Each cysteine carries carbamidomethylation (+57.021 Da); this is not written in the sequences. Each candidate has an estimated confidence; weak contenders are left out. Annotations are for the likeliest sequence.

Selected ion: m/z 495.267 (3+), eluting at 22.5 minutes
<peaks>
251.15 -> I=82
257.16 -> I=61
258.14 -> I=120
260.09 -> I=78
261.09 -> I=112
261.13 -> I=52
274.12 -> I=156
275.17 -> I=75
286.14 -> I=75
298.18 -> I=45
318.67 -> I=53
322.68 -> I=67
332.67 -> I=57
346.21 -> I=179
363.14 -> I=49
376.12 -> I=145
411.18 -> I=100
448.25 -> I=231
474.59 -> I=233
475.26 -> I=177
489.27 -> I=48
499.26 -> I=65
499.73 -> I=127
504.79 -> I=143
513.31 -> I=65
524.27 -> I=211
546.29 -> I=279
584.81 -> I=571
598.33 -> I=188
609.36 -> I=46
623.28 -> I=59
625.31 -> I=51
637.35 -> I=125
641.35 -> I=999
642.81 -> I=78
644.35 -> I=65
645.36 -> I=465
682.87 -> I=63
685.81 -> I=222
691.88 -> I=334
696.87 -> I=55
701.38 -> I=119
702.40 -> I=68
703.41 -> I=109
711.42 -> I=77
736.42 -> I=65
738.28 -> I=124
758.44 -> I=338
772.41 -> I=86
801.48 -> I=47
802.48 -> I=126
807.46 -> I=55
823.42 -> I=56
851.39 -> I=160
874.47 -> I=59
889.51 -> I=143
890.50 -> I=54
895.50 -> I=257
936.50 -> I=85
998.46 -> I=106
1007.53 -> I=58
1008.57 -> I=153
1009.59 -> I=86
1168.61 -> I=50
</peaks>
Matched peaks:
- y2 +QK, 275.17
- y3 +A, 346.21
- y4 +E, 475.26
- y5 +A, 546.29
- y6 +V, 645.36
- y7 +I, 758.44
- y8 +H, 895.50
- y8 2+, 448.25
- y9 +L, 1008.57
- y9 2+, 504.79
- y10 +C, 1168.61
- y10 2+, 584.81
- y11 2+ +L, 641.35
- y12 2+ +T, 691.88
- y2-H2O, 257.16
- y2-NH3, 258.14
- y12-H2O 2+, 682.87
- b3-H2O, 298.18
- p-H2O 3+, 489.27
- int(LH), 251.15
- int(LC), 274.12
- int(CLH), 411.18
- int(LCLH), 524.27
Peptide call: TTLCLHIVAEAQK
P(correct): 0.90
Runners-up: none in contention
Mods: only the fixed ones
Molecular formula: C64H110N18O20S
Bonds covered: 11 of 12
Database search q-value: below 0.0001
Measured neutral mass: 1482.779 Da

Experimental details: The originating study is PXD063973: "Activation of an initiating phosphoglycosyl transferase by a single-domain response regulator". The sample is from Myxococcus xanthus DK 1622. Sample conditions: strain: DK1622 background; material: cells. The digest was prepared with trypsin. Acquisition: HCD on Orbitrap Exploris 480.